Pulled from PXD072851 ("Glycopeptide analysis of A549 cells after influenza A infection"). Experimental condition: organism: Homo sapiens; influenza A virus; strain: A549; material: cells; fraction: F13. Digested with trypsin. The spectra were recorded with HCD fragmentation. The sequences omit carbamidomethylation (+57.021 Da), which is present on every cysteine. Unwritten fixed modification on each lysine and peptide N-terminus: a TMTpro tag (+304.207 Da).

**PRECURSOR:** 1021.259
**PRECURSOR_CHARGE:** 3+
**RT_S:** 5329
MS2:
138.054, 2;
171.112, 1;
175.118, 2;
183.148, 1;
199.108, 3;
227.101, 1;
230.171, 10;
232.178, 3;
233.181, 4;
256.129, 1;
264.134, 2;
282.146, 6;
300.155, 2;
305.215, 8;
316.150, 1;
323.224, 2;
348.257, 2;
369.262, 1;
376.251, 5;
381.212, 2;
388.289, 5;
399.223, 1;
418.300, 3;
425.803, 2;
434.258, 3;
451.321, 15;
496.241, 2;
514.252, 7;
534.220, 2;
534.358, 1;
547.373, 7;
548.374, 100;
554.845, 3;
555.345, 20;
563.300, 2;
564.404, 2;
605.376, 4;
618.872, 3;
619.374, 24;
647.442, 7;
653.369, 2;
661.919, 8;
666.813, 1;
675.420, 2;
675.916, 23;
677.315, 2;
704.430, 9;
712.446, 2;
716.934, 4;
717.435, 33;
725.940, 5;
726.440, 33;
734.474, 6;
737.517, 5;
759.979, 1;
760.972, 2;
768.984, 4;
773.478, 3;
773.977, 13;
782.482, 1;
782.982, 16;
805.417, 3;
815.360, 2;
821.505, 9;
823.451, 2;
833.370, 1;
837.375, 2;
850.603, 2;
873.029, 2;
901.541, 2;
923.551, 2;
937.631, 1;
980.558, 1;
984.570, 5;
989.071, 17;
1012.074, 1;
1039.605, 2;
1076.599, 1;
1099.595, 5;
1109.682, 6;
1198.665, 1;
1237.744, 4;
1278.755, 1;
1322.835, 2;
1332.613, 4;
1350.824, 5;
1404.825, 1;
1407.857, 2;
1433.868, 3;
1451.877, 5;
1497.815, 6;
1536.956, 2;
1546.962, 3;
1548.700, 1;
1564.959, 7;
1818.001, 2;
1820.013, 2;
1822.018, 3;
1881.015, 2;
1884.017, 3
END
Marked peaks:
171.112: PT-CO internal
199.108: PT internal
282.146: PTT-H2O internal
300.155: PTT internal
305.215: whole tag
316.150: TVD internal
369.262: b1++
399.223: PTTV internal
425.803: b2++
451.321: y1
514.252: PTTVD internal
548.374: y2
555.345: b5++
619.374: b6++
647.442: y3
675.916: b7++
677.315: PTTVDY internal
726.440: b8++
734.474: y4
737.517: b1
773.977: b9-H2O++
782.982: b9++
821.505: y5
850.603: b2
873.029: b11-H2O++
923.551: b12-H2O++
937.631: b3
984.570: y6
1039.605: b14++
1099.595: y7
1109.682: b5
1198.665: y8
1237.744: b6
1322.835: a7
1350.824: b7
1433.868: b8-H2O
1451.877: b8
1497.815: y11
1536.956: a9
1564.959: b9
Sequence: KLSGDQITLPTTVDYSSVPK, probability 99%
PTMs: only the fixed ones
Formula: C119[13C]21H232N26[15N]6O42
Explained intensity: 64%
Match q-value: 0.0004
Protein match: Receptor-binding cancer antigen expressed on SiSo cells (EBAG9, O00559)
Order not shown by the fragments: G4-D5, P10-T12